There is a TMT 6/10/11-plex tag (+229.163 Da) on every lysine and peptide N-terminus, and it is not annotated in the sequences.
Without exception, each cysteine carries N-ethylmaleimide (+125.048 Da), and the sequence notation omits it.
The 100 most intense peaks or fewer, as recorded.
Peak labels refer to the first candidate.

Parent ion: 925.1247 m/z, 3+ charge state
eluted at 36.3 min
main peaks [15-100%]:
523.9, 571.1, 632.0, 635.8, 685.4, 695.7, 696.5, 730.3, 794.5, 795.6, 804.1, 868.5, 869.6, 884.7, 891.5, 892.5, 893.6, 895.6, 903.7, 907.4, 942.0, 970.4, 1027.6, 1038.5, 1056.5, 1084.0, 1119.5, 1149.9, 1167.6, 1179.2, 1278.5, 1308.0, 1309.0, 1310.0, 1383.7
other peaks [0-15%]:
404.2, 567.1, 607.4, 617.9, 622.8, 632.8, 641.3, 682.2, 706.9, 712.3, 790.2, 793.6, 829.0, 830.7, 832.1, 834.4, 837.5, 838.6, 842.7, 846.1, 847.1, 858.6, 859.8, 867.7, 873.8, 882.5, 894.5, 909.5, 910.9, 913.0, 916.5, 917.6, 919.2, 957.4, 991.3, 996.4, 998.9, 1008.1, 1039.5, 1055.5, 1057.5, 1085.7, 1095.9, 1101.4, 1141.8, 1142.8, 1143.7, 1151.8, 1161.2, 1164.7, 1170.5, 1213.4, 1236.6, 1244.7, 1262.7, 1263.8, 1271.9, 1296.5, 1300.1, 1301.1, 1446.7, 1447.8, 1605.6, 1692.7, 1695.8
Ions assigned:
m/z 607.4: y(5)
m/z 834.4: y(8)
m/z 891.5: y(9)
m/z 1038.5: y(10)
m/z 1167.6: y(11)
m/z 1296.5: y(12)
m/z 1383.7: y(13)
m/z 830.7: b(3)
m/z 523.9: b(5)^2+
m/z 1262.7: b(7)
m/z 632.0: b(7)^2+
m/z 804.1: b(10)^2+
m/z 868.5: b(11)^2+
m/z 942.0: b(12)^2+
m/z 970.4: b(13)^2+
m/z 1027.6: b(15)^2+
m/z 1084.0: b(16)^2+
m/z 1056.5: y(19)-H2O^2+
m/z 1244.7: b(7)-H2O
m/z 892.5: y(9) isotope
m/z 1039.5: y(10) isotope
m/z 1263.8: b(7) isotope
Best match: KGWSESEQSEEFGGGIATMER
Confidence: firm, 99%
Other possibilities: none
PTMs: only the fixed ones; Chemical formula: C113[13C]8H187N29[15N]2O41S; Calculated monoisotopic mass: 2772.3431 Da; Error: +3.3 ppm; Intensity explained: 36%; Bond coverage: 11 of 20; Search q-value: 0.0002; Taxon: Mus musculus; Measured neutral mass: 2772.352 Da; Order not fixed by the main ion series: K1-W3, S4-E5, S6-E7, A17-R21

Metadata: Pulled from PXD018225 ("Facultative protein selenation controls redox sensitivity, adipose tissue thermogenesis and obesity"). The specimen is from Mus musculus. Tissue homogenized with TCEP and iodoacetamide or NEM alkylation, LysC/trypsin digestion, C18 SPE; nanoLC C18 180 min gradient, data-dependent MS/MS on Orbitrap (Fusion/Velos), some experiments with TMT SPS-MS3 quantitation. Proteolysis was carried out with trypsin. MS2 spectra: CID, acquired on LTQ Orbitrap Velos. Expect fragment mass errors of up to 0.5 m/z.